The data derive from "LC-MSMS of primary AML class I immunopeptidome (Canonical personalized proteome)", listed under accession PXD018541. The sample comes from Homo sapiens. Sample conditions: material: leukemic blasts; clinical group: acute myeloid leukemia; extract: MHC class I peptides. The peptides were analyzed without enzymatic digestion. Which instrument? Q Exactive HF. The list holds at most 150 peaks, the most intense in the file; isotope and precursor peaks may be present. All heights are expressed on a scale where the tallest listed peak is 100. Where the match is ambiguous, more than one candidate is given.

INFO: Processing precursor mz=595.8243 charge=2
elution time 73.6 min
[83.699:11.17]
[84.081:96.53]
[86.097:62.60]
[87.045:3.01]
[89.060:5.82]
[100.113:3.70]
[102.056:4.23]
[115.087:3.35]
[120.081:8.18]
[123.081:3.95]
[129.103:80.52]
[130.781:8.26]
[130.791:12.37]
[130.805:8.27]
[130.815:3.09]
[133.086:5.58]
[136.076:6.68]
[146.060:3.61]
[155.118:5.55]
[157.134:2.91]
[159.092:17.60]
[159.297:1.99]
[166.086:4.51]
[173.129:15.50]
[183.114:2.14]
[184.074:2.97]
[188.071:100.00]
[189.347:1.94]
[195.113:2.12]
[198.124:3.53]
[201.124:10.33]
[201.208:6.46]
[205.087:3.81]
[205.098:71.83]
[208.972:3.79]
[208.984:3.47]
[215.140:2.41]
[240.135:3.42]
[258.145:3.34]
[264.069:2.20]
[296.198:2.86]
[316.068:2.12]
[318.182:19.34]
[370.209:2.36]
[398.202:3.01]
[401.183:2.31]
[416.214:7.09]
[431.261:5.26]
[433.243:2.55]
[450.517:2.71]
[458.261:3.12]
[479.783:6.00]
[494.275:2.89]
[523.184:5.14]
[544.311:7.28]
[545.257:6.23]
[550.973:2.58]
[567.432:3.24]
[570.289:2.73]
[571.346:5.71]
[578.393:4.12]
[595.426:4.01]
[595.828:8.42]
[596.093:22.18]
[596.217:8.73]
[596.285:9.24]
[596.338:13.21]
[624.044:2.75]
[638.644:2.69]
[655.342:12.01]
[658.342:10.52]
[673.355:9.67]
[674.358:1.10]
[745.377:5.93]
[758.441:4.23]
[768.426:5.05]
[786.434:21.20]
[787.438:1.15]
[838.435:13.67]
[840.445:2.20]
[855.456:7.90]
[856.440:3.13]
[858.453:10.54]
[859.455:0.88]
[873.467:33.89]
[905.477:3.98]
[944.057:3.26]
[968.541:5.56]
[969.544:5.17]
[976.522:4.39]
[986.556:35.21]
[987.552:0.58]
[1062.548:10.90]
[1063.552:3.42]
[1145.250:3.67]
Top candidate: KSAEKEISLW, high, 99%
Molecular formula: C54H87N13O17 | Theoretical neutral mass: 1189.6343 Da | Matched intensity: 47% | Cleavages seen: 7 of 9 | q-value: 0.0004 | Protein: Nucleoside diphosphate kinase B (NME2, P22392) | Protein positions: 124-133 | Neutral mass: 1189.634 Da | Order not shown by the fragments: S2-E4
Assigned peaks: 84.081 = immonium K-NH3, 205.098 = y(1), 86.097 = immonium L/I, 986.556 = b(9), 873.467 = b(8), 786.434 = b(7), 318.182 = y(2), 159.092 = immonium W, 655.342 = b(6)-H2O, 1062.548 = y(9), 673.355 = b(6), 595.828 = parent(2+), 855.456 = b(8)-H2O, 544.311 = b(5), 416.214 = b(4), 968.541 = b(9)-H2O, 969.544 = b(9)-H2O iso1, 768.426 = b(7)-H2O, 102.056 = immonium E, 758.441 = a(7), 198.124 = b(2)-H2O, 1063.552 = y(9) iso1, 856.440 = b(8)-NH3, 458.261 = KEIS internal, 398.202 = b(4)-H2O, 787.438 = b(7) iso1, 674.358 = b(6) iso1, 987.552 = b(9) iso1